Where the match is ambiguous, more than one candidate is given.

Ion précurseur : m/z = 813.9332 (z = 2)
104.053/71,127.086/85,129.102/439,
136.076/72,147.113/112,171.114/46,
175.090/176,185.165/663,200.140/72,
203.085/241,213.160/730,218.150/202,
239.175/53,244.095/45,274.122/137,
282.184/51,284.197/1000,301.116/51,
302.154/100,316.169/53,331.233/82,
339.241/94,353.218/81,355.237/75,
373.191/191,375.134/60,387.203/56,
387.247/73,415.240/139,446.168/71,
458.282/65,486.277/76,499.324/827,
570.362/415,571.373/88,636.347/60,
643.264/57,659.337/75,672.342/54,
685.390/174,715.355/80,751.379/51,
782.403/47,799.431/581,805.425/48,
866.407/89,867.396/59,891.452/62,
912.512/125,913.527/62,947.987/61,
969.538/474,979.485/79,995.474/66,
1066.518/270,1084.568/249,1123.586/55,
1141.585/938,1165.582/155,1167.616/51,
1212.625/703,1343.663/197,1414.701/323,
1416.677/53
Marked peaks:
| m/z | ion |
|---|---|
| 147.113 | y1+ +K |
| 218.150 | y2+ +A |
| 331.233 | y3+ +L |
| 499.324 | y5+ +PA |
| 570.362 | y6+ +A |
| 685.390 | y7+ +D |
| 799.431 | y8+ +N |
| 912.512 | y9+ +I |
| 969.538 | y10+ +G |
| 1084.568 | y11+ +D |
| 1141.585 | y12+ +G |
| 1212.625 | y13+ +A |
| 1343.663 | y14+ +M |
| 672.342 | y14++ |
| 1414.701 | y15+ +A |
| 213.160 | b2+ +IV |
| 284.197 | b3+ +A |
| 415.240 | b4+ +M |
| 486.277 | b5+ +A |
| 129.102 | y1-H2O+ |
| 200.140 | y2-H2O+ |
| 782.403 | y8-NH3+ |
| 1123.586 | y12-H2O+ |
| 185.165 | a2+ |
| 458.282 | a5+ |
| 805.425 | prec-NH3++ |
| 171.114 | VA internal |
| 175.090 | AM-CO internal |
| 203.085 | AM internal |
| 244.095 | AGD internal |
| 274.122 | AMA internal |
| 282.184 | PAL internal |
| 301.116 | NDA internal |
| 302.154 | VAM internal |
| 353.218 | APAL internal |
| 373.191 | VAMA internal |
| 375.134 | MAGD internal |
| 104.053 | immonium M |
Candidate: IVAMAGDGINDAPALAK (0.99)
Elemental formula: C70H119N19O23S
Calculated monoisotopic mass: 1625.8447 Da
Explained intensity: 83%
Cleavages seen: 14 of 16
Species: Cellulophaga lytica
Probably mixed in: TSDNKIMAVDAKVSIDDNALYR [z=3] - y5+ 636.347, b6+ 659.337, y6+ 751.379, y7+ 866.407, y8+ 979.485, y9+ 1066.518, y10+ 1165.582

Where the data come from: The study covers Cellulophaga lytica and Pseudosulfitobacter pseudonitzschiae. Sample details: material: cells from agar colonies; medium: RMAR agar (1.2% agar). Protein cleavage by trypsin. Instrument: Orbitrap Exploris 480; fragmentation: HCD.